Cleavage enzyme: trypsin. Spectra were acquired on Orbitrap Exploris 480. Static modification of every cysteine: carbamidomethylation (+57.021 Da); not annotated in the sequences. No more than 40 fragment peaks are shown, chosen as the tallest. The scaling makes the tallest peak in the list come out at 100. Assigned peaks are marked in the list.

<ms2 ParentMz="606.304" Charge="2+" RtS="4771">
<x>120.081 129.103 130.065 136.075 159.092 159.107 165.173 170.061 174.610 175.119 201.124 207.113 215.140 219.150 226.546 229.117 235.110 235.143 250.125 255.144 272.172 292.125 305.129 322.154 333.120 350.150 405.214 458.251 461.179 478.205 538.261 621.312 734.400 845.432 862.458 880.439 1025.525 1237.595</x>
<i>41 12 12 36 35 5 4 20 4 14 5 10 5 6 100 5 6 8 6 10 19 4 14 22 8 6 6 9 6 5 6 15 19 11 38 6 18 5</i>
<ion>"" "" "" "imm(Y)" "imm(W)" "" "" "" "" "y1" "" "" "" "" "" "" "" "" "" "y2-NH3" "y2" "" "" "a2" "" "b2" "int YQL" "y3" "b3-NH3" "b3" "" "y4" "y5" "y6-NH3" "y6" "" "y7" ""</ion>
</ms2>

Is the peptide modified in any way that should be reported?
Nope.

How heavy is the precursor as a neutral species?
Computed: 1210.593 Da. Method: (m/z − 1.00728) × 2.

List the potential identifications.
- WYQLYWPR	0.99

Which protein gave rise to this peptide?
Oxidoreductase (DAEQUDRAFT_732969, A0A165LAW5, Daedalea quercina), residues 165 to 172 (shared; other genes: 1).

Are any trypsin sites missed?
Zero.

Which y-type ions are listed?
y1, y2, y3, y4, y5, y6 and y7.